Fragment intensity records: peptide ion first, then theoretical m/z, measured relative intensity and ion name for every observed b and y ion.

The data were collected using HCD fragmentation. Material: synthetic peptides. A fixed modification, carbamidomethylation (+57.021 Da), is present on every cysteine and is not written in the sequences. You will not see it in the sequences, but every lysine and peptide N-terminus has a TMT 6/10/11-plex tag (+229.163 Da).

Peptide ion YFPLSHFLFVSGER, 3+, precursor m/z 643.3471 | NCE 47
175.119, 290 [y1]
304.162, 20 [y2]
361.183, 50 [y3]
393.234, 749 [b1]
448.215, 100 [y4]
487.768, 40 [b6^2+]
540.302, 999 [b2]
547.283, 100 [y5]
694.352, 140 [y6]
750.439, 210 [b4]
807.436, 150 [y7]
837.471, 190 [b5]
954.504, 80 [y8]

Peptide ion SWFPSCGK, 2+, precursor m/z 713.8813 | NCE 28
317.202, 290 [b1]
376.276, 50 [y1]
389.210, 50 [y5^2+]
433.297, 80 [y2]
462.744, 30 [y6^2+]
503.282, 370 [b2]
593.328, 60 [y3]
650.350, 609 [b3]
680.360, 70 [y4]
747.403, 20 [b4]
777.413, 999 [y5]
834.435, 20 [b5]
924.481, 210 [y6]
994.465, 10 [b6]
1110.560, 100 [y7]

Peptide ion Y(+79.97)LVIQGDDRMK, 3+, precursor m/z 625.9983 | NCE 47
332.212, 410 [y3^2+]
376.276, 749 [y1]
389.726, 360 [y4^2+]
473.200, 999 [b1]
507.316, 460 [y2]
586.284, 869 [b2]
645.856, 20 [y9^2+]
663.417, 70 [y3]
685.352, 639 [b3]
778.444, 90 [y4]
798.436, 110 [b4]
926.495, 30 [b5]
1191.635, 30 [y8]

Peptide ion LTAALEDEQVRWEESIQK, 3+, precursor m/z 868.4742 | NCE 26
343.254, 220 [b1]
376.276, 140 [y1]
504.334, 130 [y2]
515.339, 60 [b3]
586.376, 80 [b4]
652.862, 60 [y8^2+]
704.450, 180 [y4]
766.425, 190 [y10^2+]
828.503, 100 [b6]
830.946, 999 [y11^2+]
833.493, 140 [y5]
888.460, 240 [y12^2+]
943.530, 350 [b7]
950.486, 190 [b14^2+]
1009.523, 50 [y14^2+]
1045.042, 50 [y15^2+]
1050.544, 60 [b16^2+]
1080.560, 120 [y16^2+]
1131.084, 200 [y17^2+]

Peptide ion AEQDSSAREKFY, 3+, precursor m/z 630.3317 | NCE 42
182.081, 30 [y1]
301.207, 280 [b1]
329.150, 50 [y2]
430.250, 420 [b2]
486.279, 40 [y5^2+]
521.798, 30 [y6^2+]
537.773, 70 [b8^2+]
558.308, 290 [b3]
565.314, 40 [y7^2+]
602.294, 30 [b9^2+]
608.830, 559 [y8^2+]
666.343, 50 [y9^2+]
673.335, 999 [b4]
686.407, 220 [y3]
730.373, 100 [y10^2+]
760.367, 190 [b5]
794.894, 60 [y11^2+]
815.450, 220 [y4]
847.399, 160 [b6]
918.437, 80 [b7]
1203.580, 50 [b9]
1216.652, 40 [y8]
1331.679, 30 [y9]
1459.738, 20 [y10]

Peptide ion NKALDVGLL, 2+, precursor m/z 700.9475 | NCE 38
132.102, 10 [y1]
245.186, 20 [y2]
344.213, 20 [b1]
443.300, 80 [b4^2+]
500.813, 999 [b5^2+]
550.347, 160 [b6^2+]
578.858, 529 [b7^2+]
635.400, 130 [b8^2+]
772.508, 10 [b3]
1000.619, 40 [b5]
1156.709, 20 [b7]